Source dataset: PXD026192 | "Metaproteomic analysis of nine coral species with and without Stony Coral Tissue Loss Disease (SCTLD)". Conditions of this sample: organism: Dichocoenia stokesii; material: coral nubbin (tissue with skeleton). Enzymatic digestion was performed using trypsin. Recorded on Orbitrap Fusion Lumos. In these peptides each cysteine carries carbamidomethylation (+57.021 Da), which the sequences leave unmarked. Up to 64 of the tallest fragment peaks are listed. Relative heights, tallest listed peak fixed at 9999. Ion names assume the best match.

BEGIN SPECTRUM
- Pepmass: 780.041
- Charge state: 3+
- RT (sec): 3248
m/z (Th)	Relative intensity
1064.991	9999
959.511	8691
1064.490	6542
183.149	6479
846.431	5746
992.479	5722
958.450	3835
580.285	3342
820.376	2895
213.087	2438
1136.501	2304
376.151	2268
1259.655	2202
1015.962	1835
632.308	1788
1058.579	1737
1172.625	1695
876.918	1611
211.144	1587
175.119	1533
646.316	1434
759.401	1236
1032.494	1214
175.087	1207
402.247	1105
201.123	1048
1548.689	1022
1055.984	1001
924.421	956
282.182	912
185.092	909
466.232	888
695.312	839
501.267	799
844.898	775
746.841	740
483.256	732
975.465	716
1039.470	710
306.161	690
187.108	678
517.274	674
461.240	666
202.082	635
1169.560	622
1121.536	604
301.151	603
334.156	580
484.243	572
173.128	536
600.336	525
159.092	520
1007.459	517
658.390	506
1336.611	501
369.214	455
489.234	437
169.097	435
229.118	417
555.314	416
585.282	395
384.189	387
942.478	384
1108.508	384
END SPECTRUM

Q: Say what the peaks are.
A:
y1 175.119
y5 580.285
y6 695.312
y9 992.479
y11++ 632.308
y13++ 746.841
y14++ 820.376
y15++ 876.918
y16++ 958.450
y17++ 1015.962
y18++ 1064.490
b2 211.144
y17-NH3++ 1007.459
y18-NH3++ 1055.984
b8-H2O 942.478
a2 183.149
prec++ 1169.560
SI-CO internal 173.128
PS internal 185.092
SI internal 201.123
PD internal 213.087
ID internal 229.118
PDY internal 376.151
LPDY internal 489.234
y18++ M+1 1064.991

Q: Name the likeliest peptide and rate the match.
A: PLPDYLFNDRDPSIDNFSGR (0.99)

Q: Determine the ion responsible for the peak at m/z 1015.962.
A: m/z: 1015.962 | Ion: y17++ | Description: the last 17 residues (DYLFNDRDPSIDNFSGR), charge 2+

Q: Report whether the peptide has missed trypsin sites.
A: Count: 1. Location: after R10.

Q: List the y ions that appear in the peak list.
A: y1, y5, y6, y9, y11, y13, y14, y15, y16, y17 and y18.